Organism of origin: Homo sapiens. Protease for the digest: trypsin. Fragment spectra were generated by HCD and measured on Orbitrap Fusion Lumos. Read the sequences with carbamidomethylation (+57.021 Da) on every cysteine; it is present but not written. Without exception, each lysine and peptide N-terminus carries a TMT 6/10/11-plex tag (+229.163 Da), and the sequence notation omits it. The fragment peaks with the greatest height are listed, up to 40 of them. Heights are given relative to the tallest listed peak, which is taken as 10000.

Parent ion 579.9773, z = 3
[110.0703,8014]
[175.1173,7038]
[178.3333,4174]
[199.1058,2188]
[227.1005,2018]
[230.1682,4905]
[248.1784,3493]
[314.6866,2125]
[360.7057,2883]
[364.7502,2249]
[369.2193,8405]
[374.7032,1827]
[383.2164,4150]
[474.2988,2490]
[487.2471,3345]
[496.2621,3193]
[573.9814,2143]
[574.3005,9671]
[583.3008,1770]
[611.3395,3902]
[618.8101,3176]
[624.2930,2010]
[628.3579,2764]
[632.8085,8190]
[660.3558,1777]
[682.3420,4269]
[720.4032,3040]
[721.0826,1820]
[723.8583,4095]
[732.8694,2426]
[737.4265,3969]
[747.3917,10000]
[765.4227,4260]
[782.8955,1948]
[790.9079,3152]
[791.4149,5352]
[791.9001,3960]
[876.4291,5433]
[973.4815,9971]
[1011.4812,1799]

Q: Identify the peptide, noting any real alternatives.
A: RQNHPESGEVTVR (secure, 99%)

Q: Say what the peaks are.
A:
- y1 +R, 175.1173
- y4 +VTV, 474.2988
- y6 +GE, 660.3558
- y7 +S, 747.3917
- y8 +E, 876.4291
- y9 +P, 973.4815
- y9^2, 487.2471
- b3^2 +RQN, 314.6866
- b4 +H, 765.4227
- b4^2, 383.2164
- b6^2 +PE, 496.2621
- b9^2 +SGE, 632.8085
- b10^2 +V, 682.3420
- b11^2 +T, 732.8694
- b3-NH3, 611.3395
- b4-NH3^2, 374.7032
- b9-NH3^2, 624.2930
- b11-H2O^2, 723.8583
- a4, 737.4265
- precursor-NH3^3, 574.3005
- internal PE-CO, 199.1058
- internal PE, 227.1005
- Imm-H, 110.0703
- whole tag, 230.1682

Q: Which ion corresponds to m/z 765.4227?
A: The ion at m/z 765.4227 is b4, corresponding to the first 4 residues (RQNH), charge 1+.

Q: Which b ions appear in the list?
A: b3, b4, b6, b9, b10 and b11.

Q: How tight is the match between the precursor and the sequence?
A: Against the calculated m/z of 579.9780, the error is -1.2 ppm.